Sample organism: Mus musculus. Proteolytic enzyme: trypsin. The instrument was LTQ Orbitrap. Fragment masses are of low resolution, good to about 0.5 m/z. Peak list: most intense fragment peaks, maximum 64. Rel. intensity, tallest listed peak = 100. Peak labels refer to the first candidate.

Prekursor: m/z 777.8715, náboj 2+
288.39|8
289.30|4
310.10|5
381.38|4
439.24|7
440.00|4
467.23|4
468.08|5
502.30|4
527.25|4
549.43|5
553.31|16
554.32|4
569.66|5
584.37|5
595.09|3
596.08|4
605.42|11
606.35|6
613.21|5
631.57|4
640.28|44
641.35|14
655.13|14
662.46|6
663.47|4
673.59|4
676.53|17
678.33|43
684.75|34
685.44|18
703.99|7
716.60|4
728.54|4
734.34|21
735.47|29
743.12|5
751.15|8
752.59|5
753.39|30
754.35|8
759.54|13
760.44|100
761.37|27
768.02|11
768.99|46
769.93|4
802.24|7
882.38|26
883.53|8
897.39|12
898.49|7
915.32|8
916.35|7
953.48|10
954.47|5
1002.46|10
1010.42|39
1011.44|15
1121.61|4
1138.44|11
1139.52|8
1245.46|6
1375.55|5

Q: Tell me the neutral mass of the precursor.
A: 1553.728 Da, which is the difference m/z − 1.00728 multiplied by 2.

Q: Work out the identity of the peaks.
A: 310.10: y2 +ER[+6.0201], 439.24: y3 +E, 553.31: y4 +N, 640.28: y5 +S, 753.39: y6 +L, 882.38: y7 +E, 953.48: y8 +A, 1010.42: y9 +G, 1138.44: y10 +Q, 569.66: y10++, 684.75: y12++ +TE, 734.34: y13++ +V, 802.24: b8, 915.32: b9 +L, 1002.46: b10 +S, 1245.46: b12 +NE, 527.25: b5-H2O, 584.37: b6-H2O, 897.39: b9-H2O, 768.99: precursor-H2O++, 554.32: y4 M+1, 641.35: y5 M+1, 754.35: y6 M+1, 883.53: y7 M+1, 954.47: y8 M+1, 1011.44: y9 M+1, 1139.52: y10 M+1

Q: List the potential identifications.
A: SVTEQGAELSNEER[+6.0201]
Match probability: 0.99

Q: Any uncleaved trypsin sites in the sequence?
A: None.

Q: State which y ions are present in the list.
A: y2, y3, y4, y5, y6, y7, y8, y9, y10, y12 and y13.